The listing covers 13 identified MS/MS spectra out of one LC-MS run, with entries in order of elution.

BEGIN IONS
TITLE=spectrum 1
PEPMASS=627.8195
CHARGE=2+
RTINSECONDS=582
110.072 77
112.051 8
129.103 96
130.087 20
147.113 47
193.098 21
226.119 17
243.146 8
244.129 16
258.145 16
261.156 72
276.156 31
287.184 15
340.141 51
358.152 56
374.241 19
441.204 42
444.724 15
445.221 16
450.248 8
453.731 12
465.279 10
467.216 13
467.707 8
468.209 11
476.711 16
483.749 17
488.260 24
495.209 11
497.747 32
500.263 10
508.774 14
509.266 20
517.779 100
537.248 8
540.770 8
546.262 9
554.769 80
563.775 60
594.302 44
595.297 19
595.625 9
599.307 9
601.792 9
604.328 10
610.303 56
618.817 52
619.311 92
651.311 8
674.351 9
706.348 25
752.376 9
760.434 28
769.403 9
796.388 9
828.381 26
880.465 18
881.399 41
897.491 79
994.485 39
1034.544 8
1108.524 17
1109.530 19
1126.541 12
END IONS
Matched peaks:
517.779	y8^2+
129.103	y1-H2O
619.311	p-NH3^2+
554.769	b9^2+
897.491	y7
110.072	H immonium
261.156	y2
358.152	b3
618.817	p-H2O^2+
340.141	b3-H2O
147.113	y1
441.204	b7^2+
881.399	b7
994.485	b8
497.747	b8^2+
760.434	y6
193.098	a2
130.087	y1-NH3
509.266	y8-NH3^2+
374.241	y3
1109.530	b9 isotope
880.465	y7-NH3
1108.524	b9
244.129	y2-NH3
508.774	y8-H2O^2+
467.216	a4
495.209	b4
604.328	y5
599.307	y9^2+
1034.544	y8
651.311	b5
243.146	y2-H2O
What it could be:
#1 GYHHRTEINK (85%)
#2 GYHHRTELNK (15%)
Leucine and isoleucine cannot be told apart here.
Monoisotopic mass: 1253.6265 Da; Explained intensity: 69%

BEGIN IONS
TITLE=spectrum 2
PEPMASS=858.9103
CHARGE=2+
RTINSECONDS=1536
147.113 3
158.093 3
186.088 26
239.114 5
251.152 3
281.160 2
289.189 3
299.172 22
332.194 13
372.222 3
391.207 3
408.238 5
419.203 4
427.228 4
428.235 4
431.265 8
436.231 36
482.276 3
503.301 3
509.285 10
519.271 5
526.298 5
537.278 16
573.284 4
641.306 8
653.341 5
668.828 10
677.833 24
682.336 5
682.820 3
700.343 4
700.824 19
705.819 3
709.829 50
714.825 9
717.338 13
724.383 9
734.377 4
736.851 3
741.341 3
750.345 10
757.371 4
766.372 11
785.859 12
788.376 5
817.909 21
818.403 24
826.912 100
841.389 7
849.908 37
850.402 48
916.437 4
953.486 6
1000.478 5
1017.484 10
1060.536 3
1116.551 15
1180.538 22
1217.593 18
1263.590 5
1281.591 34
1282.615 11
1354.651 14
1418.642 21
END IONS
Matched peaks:
826.912	p-CH4SO^2+
709.829	y13^2+
850.402	p-NH3^2+
849.908	p-H2O^2+
436.231	b4
1281.591	b12
186.088	b2
677.833	y13-CH4SO^2+
1180.538	y11
299.172	b3
1418.642	y13
700.824	y13-H2O^2+
1217.593	y12-CH4SO
537.278	b5
1116.551	y11-CH4SO
1354.651	y13-CH4SO
717.338	y7
785.859	b15^2+
766.372	y14^2+
509.285	a5
1017.484	y10
750.345	b14^2+
714.825	b13^2+
641.306	b12^2+
953.486	y10-CH4SO
653.341	y7-CH4SO
408.238	a4
239.114	int(HT)
519.271	b5-H2O
682.336	b6-H2O
1000.478	b9
1263.590	b12-H2O
788.376	y8
916.437	y9
573.284	y5
757.371	y14-H2O^2+
419.203	b4-NH3
734.377	y14-CH4SO^2+
700.343	b6
289.189	y3
705.819	b13-H2O^2+
372.222	y4-CH4SO
158.093	a2
741.341	b14-H2O^2+
251.152	int(IH)
147.113	y1
281.160	b3-H2O
What it could be:
#1 NAIHTYTQAGSHM[+15.9949]AAK (85%)
#2 NAIHTYTQAGSH[+15.9949]MAAK (15%)
Localization is not certain.
Monoisotopic mass: 1715.8050 Da; Explained intensity: 84%

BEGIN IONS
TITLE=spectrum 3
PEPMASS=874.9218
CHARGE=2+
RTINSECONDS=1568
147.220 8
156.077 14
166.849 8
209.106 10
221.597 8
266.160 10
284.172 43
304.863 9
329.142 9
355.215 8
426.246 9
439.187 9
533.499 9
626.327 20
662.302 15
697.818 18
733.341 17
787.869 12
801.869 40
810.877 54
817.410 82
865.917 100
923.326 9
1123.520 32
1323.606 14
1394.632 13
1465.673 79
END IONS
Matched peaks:
865.917	p-H2O^2+
817.410	y14^2+
1465.673	b13
284.172	y2
801.869	b14^2+
1123.520	b9
626.327	y6
697.818	b12^2+
733.341	b13^2+
662.302	b11^2+
1323.606	b11
1394.632	b12
209.106	int(AH)
266.160	y2-H2O
426.246	y4
355.215	y3
What it could be:
#1 DTHQRLEQDAEAAHK (90%)
Monoisotopic mass: 1747.8238 Da; Explained intensity: 78%

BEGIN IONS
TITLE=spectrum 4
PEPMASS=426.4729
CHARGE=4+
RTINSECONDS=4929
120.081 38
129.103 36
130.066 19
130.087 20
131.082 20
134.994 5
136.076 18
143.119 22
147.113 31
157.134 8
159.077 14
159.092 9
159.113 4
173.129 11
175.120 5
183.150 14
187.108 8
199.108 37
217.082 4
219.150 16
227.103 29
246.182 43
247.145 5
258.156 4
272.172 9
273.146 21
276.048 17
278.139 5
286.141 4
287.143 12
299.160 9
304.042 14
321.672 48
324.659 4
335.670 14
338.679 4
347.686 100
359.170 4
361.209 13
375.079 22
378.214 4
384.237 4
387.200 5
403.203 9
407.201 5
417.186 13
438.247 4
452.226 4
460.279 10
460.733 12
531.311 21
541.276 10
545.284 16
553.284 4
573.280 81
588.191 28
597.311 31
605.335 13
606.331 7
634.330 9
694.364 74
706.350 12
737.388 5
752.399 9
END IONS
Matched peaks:
347.686	y11^4+
573.280	b5
694.364	y11^2+
129.103	y1-H2O
147.113	y1
227.103	y5^3+
130.087	y1-NH3
130.066	y2-NH3^2+
287.143	b5^2+
460.733	y7^2+
278.139	b5-H2O^2+
217.082	b2
What it could be:
#1 ESVEKLPLQC[+57.0215]KDEK (85%)
Monoisotopic mass: 1701.8607 Da; Explained intensity: 38%

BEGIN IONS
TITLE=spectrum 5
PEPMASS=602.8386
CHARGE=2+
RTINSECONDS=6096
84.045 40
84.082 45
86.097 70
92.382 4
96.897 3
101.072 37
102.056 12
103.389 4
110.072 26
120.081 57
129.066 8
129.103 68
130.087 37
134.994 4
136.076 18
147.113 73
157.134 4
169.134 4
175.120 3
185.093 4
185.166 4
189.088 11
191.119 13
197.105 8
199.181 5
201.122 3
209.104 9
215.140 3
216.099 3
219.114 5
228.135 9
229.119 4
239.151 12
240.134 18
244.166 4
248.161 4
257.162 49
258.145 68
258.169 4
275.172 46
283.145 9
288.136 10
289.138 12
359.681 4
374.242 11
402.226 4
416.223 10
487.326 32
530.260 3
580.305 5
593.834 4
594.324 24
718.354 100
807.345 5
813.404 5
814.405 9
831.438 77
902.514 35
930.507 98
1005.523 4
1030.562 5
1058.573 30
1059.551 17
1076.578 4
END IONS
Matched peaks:
718.354	b6
930.507	b8
831.438	b7
147.113	y1
86.097	L/I immonium
258.145	y2-NH3
129.103	y1-H2O
120.081	F immonium
257.162	y2-H2O
275.172	y2
84.082	K-NH3 immonium
84.045	E-H2O immonium
101.072	Q immonium
130.087	y1-NH3
902.514	a8
487.326	y4
1058.573	b9
594.324	p-NH3^2+
102.056	E immonium
374.242	y3
416.223	b7^2+
228.135	int(VQ)
814.405	b7-NH3
197.105	b2-NH3
359.681	b6^2+
229.119	int(DL)
593.834	p-H2O^2+
201.122	int(DL-CO)
What it could be:
#1 GREIFDLVQK (90%)
Monoisotopic mass: 1203.6612 Da; Explained intensity: 80%

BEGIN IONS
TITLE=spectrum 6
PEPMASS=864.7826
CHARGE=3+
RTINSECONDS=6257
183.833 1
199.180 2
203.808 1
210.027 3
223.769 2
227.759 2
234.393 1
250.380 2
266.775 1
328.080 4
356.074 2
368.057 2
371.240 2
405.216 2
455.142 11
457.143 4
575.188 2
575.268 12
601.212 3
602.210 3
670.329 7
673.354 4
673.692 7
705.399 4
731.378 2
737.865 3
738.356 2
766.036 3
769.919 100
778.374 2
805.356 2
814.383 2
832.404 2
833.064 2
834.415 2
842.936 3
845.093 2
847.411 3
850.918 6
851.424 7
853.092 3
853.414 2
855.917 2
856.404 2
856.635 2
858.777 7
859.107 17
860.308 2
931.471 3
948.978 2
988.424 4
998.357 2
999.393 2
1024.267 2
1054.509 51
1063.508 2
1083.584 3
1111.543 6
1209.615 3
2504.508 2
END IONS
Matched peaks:
769.919	y14^2+
1054.509	b9
859.107	p-NH3^3+
670.329	b11^2+
858.777	p-H2O^3+
1111.543	b20^2+
705.399	y13^2+
931.471	y17^2+
1209.615	b22^2+
731.378	b6
778.374	b13^2+
371.240	y3
What it could be:
#1 AFNIERAHDERSEASGPQLLPVR (90%)
Monoisotopic mass: 2591.3204 Da; Explained intensity: 59%

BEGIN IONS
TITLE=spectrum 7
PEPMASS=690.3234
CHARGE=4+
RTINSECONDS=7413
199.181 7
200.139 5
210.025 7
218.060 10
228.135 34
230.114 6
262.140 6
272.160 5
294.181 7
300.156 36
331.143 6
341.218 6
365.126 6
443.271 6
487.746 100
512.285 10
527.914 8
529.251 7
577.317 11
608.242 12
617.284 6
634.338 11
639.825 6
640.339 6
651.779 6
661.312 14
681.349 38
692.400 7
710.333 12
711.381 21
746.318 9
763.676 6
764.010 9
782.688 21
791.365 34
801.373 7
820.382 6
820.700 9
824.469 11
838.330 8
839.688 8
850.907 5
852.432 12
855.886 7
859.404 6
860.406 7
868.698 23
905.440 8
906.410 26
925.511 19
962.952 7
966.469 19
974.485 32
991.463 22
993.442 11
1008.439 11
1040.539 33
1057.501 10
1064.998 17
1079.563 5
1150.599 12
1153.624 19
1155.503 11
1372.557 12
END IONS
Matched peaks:
487.746	y9^2+
300.156	b3
791.365	y15^2+
974.485	y9
906.410	y17^2+
991.463	y19^2+
782.688	y22^3+
1064.998	y20^2+
661.312	y19^3+
710.333	y20^3+
608.242	int(PNHGSD)
218.060	int(GC[+57.0215])
764.010	y21^3+ isotope
527.914	y15^3+
962.952	y18^2+
855.886	y16^2+
860.406	y8-NH3
617.284	y12^2+
331.143	int(LGC[+57.0215])
820.382	y23^3+
763.676	y21^3+
365.126	int(GC[+57.0215]F)
272.160	a3
What it could be:
#1 GELLGC[+57.0215]FGLTEPNHGSDPGGMETRAR (90%)
Monoisotopic mass: 2757.2599 Da; Explained intensity: 46%

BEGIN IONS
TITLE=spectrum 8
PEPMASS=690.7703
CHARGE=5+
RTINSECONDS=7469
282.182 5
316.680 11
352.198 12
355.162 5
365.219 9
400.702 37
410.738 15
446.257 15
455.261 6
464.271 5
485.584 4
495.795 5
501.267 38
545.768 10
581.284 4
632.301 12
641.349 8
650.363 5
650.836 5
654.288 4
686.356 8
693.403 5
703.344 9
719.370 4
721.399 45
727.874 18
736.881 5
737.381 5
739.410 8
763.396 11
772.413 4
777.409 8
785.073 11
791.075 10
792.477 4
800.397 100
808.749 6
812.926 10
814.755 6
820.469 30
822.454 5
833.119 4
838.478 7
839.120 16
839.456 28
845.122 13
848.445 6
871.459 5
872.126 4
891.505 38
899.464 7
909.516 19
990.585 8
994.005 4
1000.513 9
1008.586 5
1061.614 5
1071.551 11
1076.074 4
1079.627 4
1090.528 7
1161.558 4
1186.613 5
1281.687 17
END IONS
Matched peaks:
800.397	y7
721.399	b7-H2O
891.505	b9-H2O
501.267	y4
400.702	y7^2+
820.469	b8-H2O
909.516	b9
1281.687	y12
446.257	b9-H2O^2+
410.738	b8-H2O^2+
632.301	y5
1071.551	y10
791.075	y23^3+
703.344	y6
1000.513	y9
739.410	b7
641.349	y12^2+
838.478	b8
899.464	y8
814.755	y24^3+
455.261	b9^2+
1061.614	b11-H2O
282.182	int(PIA)
1008.586	b10
495.795	b10-H2O^2+
650.363	b6-H2O
355.162	int(PQE)
871.459	y26^3+
994.005	y19^2+
1079.627	b11
1076.074	b22-H2O^2+
654.288	int(PAMPQE)
What it could be:
#1 EPVRVSAVAVAPTSVHSSVGHTPIATVPAMPQEK (90%)
Monoisotopic mass: 3448.8137 Da; Explained intensity: 66%

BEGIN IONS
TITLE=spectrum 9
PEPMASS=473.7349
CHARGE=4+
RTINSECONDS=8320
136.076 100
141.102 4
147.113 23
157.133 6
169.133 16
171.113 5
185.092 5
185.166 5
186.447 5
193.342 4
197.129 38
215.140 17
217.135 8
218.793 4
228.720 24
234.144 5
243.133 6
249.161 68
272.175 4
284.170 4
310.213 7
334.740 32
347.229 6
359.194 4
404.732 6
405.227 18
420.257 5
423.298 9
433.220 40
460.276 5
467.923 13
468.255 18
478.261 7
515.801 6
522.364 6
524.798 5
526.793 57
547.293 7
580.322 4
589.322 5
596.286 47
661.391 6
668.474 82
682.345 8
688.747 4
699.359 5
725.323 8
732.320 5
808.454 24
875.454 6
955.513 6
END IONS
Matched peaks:
136.076	Y immonium
526.793	y8^2+
596.286	b4
433.220	b3
808.454	y6
147.113	y1
405.227	a3
725.323	b5
478.261	y7^2+
955.513	y7
661.391	y5
404.732	y6^2+
What it could be:
#1 RFEYEDPFFNRMLK (99%)
Monoisotopic mass: 1890.9087 Da; Explained intensity: 42%

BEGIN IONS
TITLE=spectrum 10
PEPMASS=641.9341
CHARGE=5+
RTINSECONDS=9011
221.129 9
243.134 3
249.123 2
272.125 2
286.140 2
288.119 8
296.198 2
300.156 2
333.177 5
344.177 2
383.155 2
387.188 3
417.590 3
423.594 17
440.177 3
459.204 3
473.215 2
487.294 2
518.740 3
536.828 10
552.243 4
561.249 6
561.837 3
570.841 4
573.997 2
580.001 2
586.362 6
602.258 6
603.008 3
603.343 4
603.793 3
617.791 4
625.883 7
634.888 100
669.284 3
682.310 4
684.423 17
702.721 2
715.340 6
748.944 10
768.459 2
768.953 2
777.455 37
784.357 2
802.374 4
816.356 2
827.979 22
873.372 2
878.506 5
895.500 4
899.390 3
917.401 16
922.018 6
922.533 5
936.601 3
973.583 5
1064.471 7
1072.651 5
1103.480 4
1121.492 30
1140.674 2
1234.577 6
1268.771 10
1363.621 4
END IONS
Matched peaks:
634.888	y12^2+
777.455	y15^2+
1121.492	b10
827.979	y16^2+
684.423	y13^2+
423.594	y12^3+
917.401	b8
536.828	y10^2+
748.944	y14^2+
1268.771	y12
221.129	a2
288.119	int(TGE)
1064.471	b9
625.883	y12-H2O^2+
586.362	y11^2+
561.249	b10^2+
1234.577	b11
715.340	b6
922.018	y18^2+
602.258	b5
1072.651	y10
333.177	y3
878.506	y17^2+
973.583	y9
1103.480	b10-H2O
617.791	b11^2+
682.310	b12^2+
802.374	b7
552.243	b10-H2O^2+
1363.621	b12
899.390	b8-H2O
387.188	int(GLES)
459.204	b8^2+
243.134	int(EL)
487.294	y9^2+
286.140	int(GEV)
296.198	int(VPV)
249.123	b2
784.357	b7-H2O
300.156	int(GLE)
473.215	b4
What it could be:
#1 TFSHELSDFGLESTTGEVPVVAIRTAKGEK (99%)
Monoisotopic mass: 3204.6303 Da; Explained intensity: 86%

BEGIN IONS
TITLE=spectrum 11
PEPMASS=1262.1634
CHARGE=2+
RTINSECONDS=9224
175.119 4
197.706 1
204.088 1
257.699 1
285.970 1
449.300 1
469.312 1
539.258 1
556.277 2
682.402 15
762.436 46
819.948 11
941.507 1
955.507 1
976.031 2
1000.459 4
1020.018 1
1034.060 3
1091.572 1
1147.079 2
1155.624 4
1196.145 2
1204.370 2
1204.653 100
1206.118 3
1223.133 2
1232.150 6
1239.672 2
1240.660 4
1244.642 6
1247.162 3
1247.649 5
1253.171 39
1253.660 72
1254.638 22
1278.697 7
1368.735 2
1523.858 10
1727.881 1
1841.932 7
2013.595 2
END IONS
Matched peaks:
1204.653	y23^2+
1253.660	p-NH3^2+
762.436	y14^2+
1253.171	p-H2O^2+
682.402	y6
819.948	y15^2+
1523.858	y14
1841.932	b18
1000.459	b10
1155.624	y11
175.119	y1
1034.060	y19^2+
1368.735	b13
1196.145	y23-NH3^2+
976.031	y18-NH3^2+
556.277	b6
955.507	y9
What it could be:
#1 DGVANVSIEDRVISLSGEHSIIGR (90%)
Monoisotopic mass: 2522.3089 Da; Explained intensity: 80%

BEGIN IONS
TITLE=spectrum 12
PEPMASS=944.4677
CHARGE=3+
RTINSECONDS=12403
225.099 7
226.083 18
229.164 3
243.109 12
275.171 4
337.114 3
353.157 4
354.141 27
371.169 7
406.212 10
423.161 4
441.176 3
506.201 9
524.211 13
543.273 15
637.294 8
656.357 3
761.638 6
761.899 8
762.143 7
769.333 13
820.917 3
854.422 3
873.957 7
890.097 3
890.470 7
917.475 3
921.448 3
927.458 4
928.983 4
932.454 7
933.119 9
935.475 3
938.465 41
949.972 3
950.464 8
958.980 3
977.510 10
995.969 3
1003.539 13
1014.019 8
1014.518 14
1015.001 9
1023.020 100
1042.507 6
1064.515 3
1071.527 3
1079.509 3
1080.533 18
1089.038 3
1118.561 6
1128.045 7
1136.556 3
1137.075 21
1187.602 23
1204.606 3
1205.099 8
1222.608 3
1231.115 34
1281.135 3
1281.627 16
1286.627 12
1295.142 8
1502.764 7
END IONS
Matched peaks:
1023.020	y17^2+
938.465	p-H2O^3+
1231.115	y21^2+
354.141	b3-NH3
1187.602	y20^2+
1137.075	y19^2+
226.083	b2-NH3
1080.533	y18^2+
543.273	y4
1014.518	y17-H2O^2+ isotope
1003.539	y8
243.109	b2
1286.627	y22-NH3^2+
406.212	y3
1295.142	y22^2+
1014.019	y17-H2O^2+
371.169	b3
225.099	b2-H2O
873.957	y14^2+
1118.561	y9
275.171	y2
353.157	b3-H2O
1222.608	y21-NH3^2+
917.475	y15^2+
1079.509	b19-H2O^2+
656.357	y5
441.176	b4-NH3
1136.556	b20-NH3^2+
1071.527	y18-H2O^2+
What it could be:
#1 QNQSTLDPNSPRDFIDSFLIHMQK (99%)
Monoisotopic mass: 2830.3708 Da; Explained intensity: 67%

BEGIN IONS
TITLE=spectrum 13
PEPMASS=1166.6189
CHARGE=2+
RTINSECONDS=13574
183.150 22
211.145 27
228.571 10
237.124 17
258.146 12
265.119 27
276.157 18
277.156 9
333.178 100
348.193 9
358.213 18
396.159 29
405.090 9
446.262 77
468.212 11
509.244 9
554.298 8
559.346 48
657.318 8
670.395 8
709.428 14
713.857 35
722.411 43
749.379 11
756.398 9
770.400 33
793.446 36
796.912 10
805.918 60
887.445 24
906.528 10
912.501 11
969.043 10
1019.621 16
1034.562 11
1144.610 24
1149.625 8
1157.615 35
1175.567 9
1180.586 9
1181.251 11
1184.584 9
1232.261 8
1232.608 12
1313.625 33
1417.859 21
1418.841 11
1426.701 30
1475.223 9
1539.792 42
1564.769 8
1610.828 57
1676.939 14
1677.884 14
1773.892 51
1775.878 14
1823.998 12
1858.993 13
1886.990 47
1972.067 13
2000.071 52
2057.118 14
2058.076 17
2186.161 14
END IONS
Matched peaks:
333.178	y3
446.262	y4
805.918	b14^2+
1610.828	b14
2000.071	b17
1773.892	b15
559.346	y5
1886.990	b16
722.411	y6
1539.792	b13
793.446	y7
1157.615	p-H2O^2+
713.857	b12^2+
1313.625	b11
770.400	b13^2+
1426.701	b12
396.159	b3
265.119	b2
887.445	b15^2+
1417.859	y12
276.157	y2
237.124	a2
1019.621	y9
1676.939	y15
709.428	y12^2+
1858.993	a16
1972.067	a17
258.146	y2-H2O
1823.998	y16
912.501	y16^2+
1034.562	y18^2+
906.528	y8
796.912	b14-H2O^2+
969.043	y17^2+
348.193	int(LAY)
277.156	int(YL)
1184.584	b10
509.244	b4
657.318	b11^2+
What it could be:
#1 TYMLFGSDRLELLAYLLGEK (99%)
Monoisotopic mass: 2331.2185 Da; Explained intensity: 78%

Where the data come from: The material is from Mus musculus. Recorded for this sample: material: primary hepatocytes; genotype: liver-specific Cluh knockout. enzyme=trypsin. Fragment spectra were generated by HCD and measured on Q Exactive.